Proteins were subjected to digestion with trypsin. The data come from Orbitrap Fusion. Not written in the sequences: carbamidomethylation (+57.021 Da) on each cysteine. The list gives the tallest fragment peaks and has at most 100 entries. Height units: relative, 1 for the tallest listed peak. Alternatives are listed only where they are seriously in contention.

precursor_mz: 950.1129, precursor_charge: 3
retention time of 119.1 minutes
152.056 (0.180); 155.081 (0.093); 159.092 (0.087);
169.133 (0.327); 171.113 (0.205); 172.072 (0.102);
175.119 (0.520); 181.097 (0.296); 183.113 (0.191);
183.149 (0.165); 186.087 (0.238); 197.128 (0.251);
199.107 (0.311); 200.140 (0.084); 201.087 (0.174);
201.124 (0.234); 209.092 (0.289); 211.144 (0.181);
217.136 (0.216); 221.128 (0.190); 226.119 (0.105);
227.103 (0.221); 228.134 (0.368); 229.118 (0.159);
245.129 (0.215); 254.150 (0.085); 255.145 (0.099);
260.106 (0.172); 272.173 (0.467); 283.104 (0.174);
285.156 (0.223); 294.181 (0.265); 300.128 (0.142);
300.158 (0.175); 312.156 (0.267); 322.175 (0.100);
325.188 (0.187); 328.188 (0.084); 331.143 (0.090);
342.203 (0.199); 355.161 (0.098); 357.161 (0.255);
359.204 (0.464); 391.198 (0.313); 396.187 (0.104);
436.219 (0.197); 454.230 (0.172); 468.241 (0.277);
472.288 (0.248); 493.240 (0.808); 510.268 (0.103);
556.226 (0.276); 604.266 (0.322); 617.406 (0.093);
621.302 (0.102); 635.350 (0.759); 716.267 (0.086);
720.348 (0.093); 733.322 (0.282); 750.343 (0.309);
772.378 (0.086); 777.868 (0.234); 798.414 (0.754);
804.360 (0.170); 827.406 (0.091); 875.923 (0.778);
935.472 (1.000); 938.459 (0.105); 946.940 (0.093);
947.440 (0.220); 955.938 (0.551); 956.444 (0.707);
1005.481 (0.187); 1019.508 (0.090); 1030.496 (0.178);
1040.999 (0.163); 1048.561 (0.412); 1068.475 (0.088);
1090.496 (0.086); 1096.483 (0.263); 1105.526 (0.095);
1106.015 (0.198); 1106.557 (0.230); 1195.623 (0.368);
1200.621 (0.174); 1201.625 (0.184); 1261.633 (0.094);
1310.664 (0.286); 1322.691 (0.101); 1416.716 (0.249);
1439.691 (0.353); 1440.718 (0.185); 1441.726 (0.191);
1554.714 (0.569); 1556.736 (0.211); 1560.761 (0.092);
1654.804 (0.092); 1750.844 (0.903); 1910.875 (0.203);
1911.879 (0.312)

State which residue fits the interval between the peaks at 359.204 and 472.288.
The two peaks differ by 113.084; this matches leucine or isoleucine (L/I), residue mass 113.084.

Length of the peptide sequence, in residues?
24 residues.

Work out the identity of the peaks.
internal PV-CO 169.13 | internal AV 171.11 | internal NG 172.07 | y1 175.12 | internal LS-H2O 183.11 | internal PL-CO 183.15 | internal GQ 186.09 | internal PV 197.13 | a2 199.11 | internal EA 201.09 | internal LS 201.12 | b2-H2O 209.09 | internal PL 211.14 | b2 227.10 | y4-NH3++ 228.13 | y2-NH3 255.15 | internal VC 260.11 | y2 272.17 | internal LNG 285.16 | internal NGQ 300.13 | internal EAV 300.16 | internal PVD 312.16 | b3-H2O 322.18 | internal PLN 325.19 | internal AVC 331.14 | internal VCP 357.16 | y3 359.20 | y6-NH3++ 391.20 | b4-H2O 436.22 | b4 454.23 | y7++ 468.24 | y4 472.29 | b5-H2O 493.24 | internal PLNGQ 510.27 | internal PVDED 556.23 | b6-H2O 621.30 | y5 635.35 | y11++ 720.35 | b7-H2O 750.34 | y12++ 777.87 | y6 798.41 | y13++ 827.41 | y14++ 875.92 | y7 935.47 | b9 938.46 | y15-H2O++ 946.94 | y15-NH3++ 947.44 | y15++ 955.94 | y15++ 13C 956.44 | y16++ 1005.48 | y17++ 1041.00 | y8 1048.56 | y18++ 1105.53 | y9 1195.62 | y10 1310.66 | y11 1439.69 | y12 1554.71 | y14 1750.84 | y15 1910.88 | y15 13C 1911.88

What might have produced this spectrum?
EPLNGQEAVCPVDEDFLHYYLSPR - 99%

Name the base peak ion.
m/z 935.472 = y7; the last 7 residues (HYYLSPR), charge 1+.

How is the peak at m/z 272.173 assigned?
The peak at m/z 272.173 belongs to y2, i.e. the last 2 residues (PR), charge 1+.

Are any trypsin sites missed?
There are none.